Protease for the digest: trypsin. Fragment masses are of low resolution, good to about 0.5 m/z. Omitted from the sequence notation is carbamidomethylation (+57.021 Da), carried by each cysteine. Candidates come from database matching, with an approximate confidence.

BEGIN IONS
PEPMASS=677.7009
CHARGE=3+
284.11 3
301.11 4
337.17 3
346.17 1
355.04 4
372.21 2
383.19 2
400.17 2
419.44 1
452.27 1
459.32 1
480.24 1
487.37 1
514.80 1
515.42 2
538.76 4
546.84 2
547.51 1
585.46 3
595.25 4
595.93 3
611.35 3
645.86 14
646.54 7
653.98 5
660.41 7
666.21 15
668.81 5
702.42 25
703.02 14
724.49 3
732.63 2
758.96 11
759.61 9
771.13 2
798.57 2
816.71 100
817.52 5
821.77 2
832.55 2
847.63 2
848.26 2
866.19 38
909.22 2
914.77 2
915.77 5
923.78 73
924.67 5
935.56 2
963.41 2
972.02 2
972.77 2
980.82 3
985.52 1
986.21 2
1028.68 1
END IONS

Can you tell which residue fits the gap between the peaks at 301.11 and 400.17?
Observed 99.06, residue mass 99.07, matched to valine (V).

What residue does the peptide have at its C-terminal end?
Lysine, i.e. K.

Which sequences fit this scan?
* ANDVDILTIGQYLQPSRK 99%

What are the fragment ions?
284.11 is b3-NH3, 301.11 is b3, 383.19 is b4-NH3, 400.17 is b4, 595.25 is y10++, 611.35 is b6-NH3, 645.86 is y11++, 702.42 is y12++, 758.96 is y13++, 816.71 is y14++, 866.19 is y15++, 923.78 is y16++, 980.82 is y17++

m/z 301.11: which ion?
m/z 301.11 is labelled b3, which refers to the first 3 residues (AND), charge 1+.

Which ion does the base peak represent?
Peak at m/z 816.71, assigned y14++: the last 14 residues (DILTIGQYLQPSRK), charge 2+.